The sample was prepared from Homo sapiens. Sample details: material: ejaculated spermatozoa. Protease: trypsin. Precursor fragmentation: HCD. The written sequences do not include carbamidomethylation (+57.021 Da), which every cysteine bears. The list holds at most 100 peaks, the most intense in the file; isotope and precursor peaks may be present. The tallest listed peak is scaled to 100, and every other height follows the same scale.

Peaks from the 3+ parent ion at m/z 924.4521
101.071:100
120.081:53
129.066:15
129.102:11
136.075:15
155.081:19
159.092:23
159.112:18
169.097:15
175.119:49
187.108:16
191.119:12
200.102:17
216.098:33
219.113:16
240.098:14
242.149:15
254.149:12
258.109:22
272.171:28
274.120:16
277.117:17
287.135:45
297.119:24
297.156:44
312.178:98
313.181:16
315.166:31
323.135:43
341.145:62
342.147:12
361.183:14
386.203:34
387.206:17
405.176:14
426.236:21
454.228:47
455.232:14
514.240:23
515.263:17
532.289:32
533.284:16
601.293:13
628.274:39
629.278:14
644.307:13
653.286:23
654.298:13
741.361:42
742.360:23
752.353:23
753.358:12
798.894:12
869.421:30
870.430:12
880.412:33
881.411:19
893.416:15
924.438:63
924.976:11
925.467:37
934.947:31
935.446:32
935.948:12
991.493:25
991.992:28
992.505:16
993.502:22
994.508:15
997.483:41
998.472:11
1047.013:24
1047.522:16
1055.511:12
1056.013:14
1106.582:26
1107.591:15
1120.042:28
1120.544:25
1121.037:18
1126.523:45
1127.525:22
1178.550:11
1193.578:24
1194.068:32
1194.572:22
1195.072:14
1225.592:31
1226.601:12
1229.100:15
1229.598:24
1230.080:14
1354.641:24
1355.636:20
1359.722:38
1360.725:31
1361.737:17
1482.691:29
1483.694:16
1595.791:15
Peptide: VSQAFEQLCLLQEVQ(deam)QQLNSDHR (confidence 85%); VSQAFEQLCLLQEVQQ(deam)QLNSDHR (confidence 15%)
Molecular formula: C117H187N35O41S; Error: +0.0 ppm; Bonds covered: 19 of 22
Fragment assignments for the first candidate: 101.071 (imm. Q), 120.081 (imm. F), 159.112 (a2), 169.097 (b2-H2O), 175.119 (y1), 187.108 (b2), 191.119 (internal AF-CO), 200.102 (internal QA), 216.098 (internal SQ), 219.113 (internal AF), 240.098 (internal EQ-H2O), 242.149 (internal QL), 258.109 (internal EQ), 274.120 (internal LC), 277.117 (internal FE), 287.135 (internal SQA), 297.156 (b3-H2O), 312.178 (y2), 313.181 (y2 13C), 315.166 (b3), 386.203 (b4), 387.206 (internal LCL), 405.176 (internal FEQ), 514.240 (y4), 515.263 (b5-H2O), 628.274 (y5), 629.278 (y5 13C), 644.307 (b6-H2O), 741.361 (y6), 742.360 (y6 13C), 869.421 (y7), 870.430 (y7 13C), 934.947 (y15^2), 935.446 (y15^2 13C), 935.948 (y15^2 13C2), 991.493 (y16^2), 991.992 (y16^2 13C), 997.483 (y8), 1047.013 (y17-NH3^2), 1047.522 (y17-NH3^2 13C), 1055.511 (y17^2), 1056.013 (y17^2 13C), 1120.042 (y18^2), 1120.544 (y18^2 13C), 1121.037 (y18^2 13C2), 1126.523 (y9), 1127.525 (y9 13C), 1193.578 (y19^2), 1225.592 (y10), 1226.601 (y10 13C), 1229.100 (y20^2), 1229.598 (y20^2 13C), 1354.641 (y11), 1355.636 (y11 13C), 1482.691 (y12), 1483.694 (y12 13C), 1595.791 (y13)